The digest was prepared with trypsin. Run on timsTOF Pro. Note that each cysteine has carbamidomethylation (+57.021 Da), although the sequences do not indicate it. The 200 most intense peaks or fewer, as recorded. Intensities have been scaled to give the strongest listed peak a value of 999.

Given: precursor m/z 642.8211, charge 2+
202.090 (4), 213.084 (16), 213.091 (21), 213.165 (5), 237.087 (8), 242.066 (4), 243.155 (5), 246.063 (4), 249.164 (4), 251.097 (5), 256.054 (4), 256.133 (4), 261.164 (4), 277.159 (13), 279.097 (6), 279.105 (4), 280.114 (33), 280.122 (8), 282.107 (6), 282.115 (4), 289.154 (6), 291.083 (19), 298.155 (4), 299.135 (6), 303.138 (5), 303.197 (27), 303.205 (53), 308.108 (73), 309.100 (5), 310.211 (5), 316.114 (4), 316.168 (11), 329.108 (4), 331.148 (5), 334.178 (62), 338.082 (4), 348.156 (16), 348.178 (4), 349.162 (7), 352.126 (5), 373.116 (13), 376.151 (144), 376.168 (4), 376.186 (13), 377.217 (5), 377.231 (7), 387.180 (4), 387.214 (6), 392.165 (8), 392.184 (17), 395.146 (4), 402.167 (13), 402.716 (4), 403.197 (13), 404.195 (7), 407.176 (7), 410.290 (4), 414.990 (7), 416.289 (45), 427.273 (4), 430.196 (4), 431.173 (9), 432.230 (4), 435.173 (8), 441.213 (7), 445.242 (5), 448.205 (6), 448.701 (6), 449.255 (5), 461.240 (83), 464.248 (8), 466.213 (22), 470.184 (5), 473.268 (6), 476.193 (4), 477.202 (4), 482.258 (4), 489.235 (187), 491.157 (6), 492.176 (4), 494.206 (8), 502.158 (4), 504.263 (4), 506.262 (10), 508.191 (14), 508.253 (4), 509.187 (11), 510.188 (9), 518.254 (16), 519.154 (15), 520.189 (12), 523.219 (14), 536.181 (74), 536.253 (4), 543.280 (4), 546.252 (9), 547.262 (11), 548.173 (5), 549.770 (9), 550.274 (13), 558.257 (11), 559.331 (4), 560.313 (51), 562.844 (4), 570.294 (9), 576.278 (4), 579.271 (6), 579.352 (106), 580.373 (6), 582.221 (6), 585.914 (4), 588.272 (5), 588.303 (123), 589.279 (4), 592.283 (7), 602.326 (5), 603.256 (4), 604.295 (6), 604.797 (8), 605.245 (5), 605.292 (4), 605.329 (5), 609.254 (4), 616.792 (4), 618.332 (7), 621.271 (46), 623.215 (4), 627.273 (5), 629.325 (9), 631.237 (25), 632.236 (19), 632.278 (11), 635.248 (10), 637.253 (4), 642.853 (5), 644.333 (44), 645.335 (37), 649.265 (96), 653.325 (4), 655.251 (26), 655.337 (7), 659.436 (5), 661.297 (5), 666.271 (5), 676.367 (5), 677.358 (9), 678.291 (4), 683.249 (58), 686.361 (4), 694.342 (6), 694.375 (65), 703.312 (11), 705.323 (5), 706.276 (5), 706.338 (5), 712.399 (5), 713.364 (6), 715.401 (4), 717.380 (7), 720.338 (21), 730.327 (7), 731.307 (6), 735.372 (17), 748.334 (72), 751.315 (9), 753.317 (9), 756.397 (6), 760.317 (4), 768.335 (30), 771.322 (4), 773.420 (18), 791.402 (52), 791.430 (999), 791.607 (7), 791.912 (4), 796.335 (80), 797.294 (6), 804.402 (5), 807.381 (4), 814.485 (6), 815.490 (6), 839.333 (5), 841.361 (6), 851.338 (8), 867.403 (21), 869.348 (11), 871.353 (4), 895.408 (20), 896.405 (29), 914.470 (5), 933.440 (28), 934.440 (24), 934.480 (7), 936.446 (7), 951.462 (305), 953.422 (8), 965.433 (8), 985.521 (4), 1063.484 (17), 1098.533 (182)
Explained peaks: int(DY) 279.097, int(FC-CO) 280.114, y3 303.205, int(FC) 308.108, b3-H2O 316.168, b3 334.178, int(CPD) 373.116, int(PDY) 376.151, y7-H2O^2 387.214, int(DYL) 392.184, int(VFC) 407.176, y4 416.289, a4 466.213, b4-H2O 476.193, int(PDYL) 489.235, b4 494.206, int(FCPD) 520.189, int(CPDY) 536.181, y9^2 549.770, y5 579.352, int(PDYLV) 588.303, y6-H2O 676.367, y6-NH3 677.358, a6 678.291, y6 694.375, b6 706.276, y7-H2O 773.420, y7 791.430, a7 841.361, b7-H2O 851.338, b7 869.348, y8-H2O 933.440, y8-H2O+i 934.440, y8 951.462, b9-H2O 1063.484, y9 1098.533
Best match: SVFCPDYLVGK
Assignment confidence: near certain, 99%
PTMs: only the fixed ones | Calculated monoisotopic mass: 1283.6220 Da | Precursor error: +4.4 ppm | Matched intensity: 60% | Measured neutral mass: 1283.628 Da | Specificity: one end was not made by the enzyme